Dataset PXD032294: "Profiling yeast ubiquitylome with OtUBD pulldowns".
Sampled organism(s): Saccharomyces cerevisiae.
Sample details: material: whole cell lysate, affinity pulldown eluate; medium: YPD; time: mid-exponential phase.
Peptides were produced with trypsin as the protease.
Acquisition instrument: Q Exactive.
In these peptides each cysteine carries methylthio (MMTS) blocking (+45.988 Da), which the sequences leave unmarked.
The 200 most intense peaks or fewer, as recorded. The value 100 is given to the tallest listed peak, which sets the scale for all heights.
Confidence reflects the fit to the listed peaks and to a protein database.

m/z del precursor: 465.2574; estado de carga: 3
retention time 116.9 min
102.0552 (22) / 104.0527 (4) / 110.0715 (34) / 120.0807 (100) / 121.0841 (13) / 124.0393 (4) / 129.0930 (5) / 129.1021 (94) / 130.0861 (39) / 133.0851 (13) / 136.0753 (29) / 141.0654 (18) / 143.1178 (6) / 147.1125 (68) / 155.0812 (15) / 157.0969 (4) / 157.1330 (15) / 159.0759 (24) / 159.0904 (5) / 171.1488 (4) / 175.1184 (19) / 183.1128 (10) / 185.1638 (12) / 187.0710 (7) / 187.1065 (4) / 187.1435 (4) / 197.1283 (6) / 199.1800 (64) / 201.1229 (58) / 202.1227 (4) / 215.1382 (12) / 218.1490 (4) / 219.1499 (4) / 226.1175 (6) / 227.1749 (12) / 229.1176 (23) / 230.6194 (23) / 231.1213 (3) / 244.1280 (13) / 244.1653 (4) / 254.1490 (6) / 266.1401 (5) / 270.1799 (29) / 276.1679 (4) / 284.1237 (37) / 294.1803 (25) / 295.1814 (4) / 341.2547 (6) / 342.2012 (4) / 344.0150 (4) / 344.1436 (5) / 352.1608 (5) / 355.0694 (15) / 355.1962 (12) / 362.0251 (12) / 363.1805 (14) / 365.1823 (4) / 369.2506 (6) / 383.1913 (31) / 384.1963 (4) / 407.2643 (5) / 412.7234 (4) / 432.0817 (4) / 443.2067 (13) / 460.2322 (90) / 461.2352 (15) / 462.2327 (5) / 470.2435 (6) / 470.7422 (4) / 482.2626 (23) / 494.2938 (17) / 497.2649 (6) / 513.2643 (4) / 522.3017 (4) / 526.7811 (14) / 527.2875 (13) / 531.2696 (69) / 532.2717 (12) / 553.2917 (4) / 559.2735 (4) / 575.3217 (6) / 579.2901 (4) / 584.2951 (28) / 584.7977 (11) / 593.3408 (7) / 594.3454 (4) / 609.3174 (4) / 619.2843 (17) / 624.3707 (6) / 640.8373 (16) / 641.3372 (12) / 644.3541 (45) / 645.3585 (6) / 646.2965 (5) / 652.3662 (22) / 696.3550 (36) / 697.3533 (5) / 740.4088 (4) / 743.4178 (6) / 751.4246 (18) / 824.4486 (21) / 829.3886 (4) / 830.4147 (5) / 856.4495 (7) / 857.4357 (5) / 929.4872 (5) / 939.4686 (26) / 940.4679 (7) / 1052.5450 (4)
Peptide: ILDLDKSDSLFK (prob. 0.99)
Elemental formula: C63H104N14O21
Calculated mass: 1392.7500 Da
Cleavages seen: 11 of 11
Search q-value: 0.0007
From protein: E3 ubiquitin-protein ligase TOM1 (TOM1, Q03280)
Termini: one end was not made by the enzyme
Order taken from the database: none
Labelled peaks: 147.1125 y1 +K, 294.1803 y2 +F, 407.2643 y3 +L, 494.2938 y4 +S, 609.3174 y5 +D, 696.3550 y6 +S, 824.4486 y7 +K, 412.7234 y7 2+, 939.4686 y8 +D, 470.2435 y8 2+, 1052.5450 y9 +L, 526.7811 y9 2+, 584.2951 y10 2+ +D, 640.8373 y11 2+ +L, 227.1749 b2 +IL, 342.2012 b3 +D, 129.1021 y1-H2O, 130.0861 y1-NH3, 276.1679 y2-H2O, 199.1800 a2, 344.1436 DLD internal, 120.0807 imm F, 121.0841 imm F isotope, 295.1814 y2 isotope, 470.7422 y8 2+ isotope, 527.2875 y9 2+ isotope, 584.7977 y10 2+ isotope, 641.3372 y11 2+ isotope, 697.3533 y6 isotope, 940.4679 y8 isotope